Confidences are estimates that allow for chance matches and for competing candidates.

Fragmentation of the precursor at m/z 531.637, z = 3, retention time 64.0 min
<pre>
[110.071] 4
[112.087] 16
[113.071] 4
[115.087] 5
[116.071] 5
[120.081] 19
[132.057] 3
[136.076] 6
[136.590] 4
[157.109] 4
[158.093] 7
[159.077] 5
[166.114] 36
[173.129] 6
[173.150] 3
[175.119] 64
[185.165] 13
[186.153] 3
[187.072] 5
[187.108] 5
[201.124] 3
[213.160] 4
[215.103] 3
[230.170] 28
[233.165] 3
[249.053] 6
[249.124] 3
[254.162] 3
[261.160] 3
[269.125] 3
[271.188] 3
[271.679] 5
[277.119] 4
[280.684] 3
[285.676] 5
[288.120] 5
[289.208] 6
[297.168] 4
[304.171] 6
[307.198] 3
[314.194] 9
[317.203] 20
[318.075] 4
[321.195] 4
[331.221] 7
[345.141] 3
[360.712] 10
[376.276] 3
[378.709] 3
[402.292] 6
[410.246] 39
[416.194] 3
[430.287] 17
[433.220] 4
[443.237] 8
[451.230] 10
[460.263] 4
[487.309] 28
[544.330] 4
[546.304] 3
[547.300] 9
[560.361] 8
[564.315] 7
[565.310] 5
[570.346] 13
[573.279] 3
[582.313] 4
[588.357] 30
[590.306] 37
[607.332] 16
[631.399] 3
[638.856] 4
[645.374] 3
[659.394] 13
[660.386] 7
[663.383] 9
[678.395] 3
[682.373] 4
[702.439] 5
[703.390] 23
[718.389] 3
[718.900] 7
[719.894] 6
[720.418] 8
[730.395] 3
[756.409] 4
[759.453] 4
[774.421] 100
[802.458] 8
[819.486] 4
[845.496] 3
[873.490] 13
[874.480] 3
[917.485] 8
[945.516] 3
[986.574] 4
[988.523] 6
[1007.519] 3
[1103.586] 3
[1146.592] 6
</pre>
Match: [TMT6plex]-SLGTADVIFERR (0.99)
Matched intensity: 78%; Observed mass: 1591.889 Da; Order not shown by the fragments: none
Annotation: immonium R-NH3 = 112.087; immonium F = 120.081; y1-H2O = 157.109; y1-NH3 = 158.093; int GT = 159.077; y2++ = 166.114; y1 = 175.119; int VI-CO = 185.165; int AD = 187.072; int DV-CO = 187.108; int VI = 213.160; int DV = 215.103; intact tag = 230.170; int IF-CO = 233.165; int FE-CO = 249.124; int IF = 261.160; int FE = 277.119; int TAD = 288.120; a1 = 289.208; y4++ = 304.171; y2-NH3 = 314.194; b1 = 317.203; y2 = 331.221; int GTAD = 345.141; y5++ = 360.712; a2 = 402.292; y6++ = 410.246; b2 = 430.287; int FER = 433.220; y3-NH3 = 443.237; y3 = 460.263; b3 = 487.309; int IFER = 546.304; a4 = 560.361; b4-H2O = 570.346; y10++ = 582.313; b4 = 588.357; y4-NH3 = 590.306; y4 = 607.332; a5 = 631.399; y11++ = 638.856; b5 = 659.394; y5-NH3 = 703.390; y5 = 720.418; b6-H2O = 756.409; b6 = 774.421; y6-NH3 = 802.458; y6 = 819.486; a7 = 845.496; b7 = 873.490; y7-NH3 = 917.485; b8 = 986.574; y8-NH3 = 988.523; y10-NH3 = 1146.592

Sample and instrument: The material is from Drosophila melanogaster. Experimental condition: extract: iPOND streptavidin pull-down of EdU-labelled nascent chromatin; multiplexed conditions: EdU pulse and thymidine chase replicates. The protease here was trypsin. Fragmentation technique: HCD.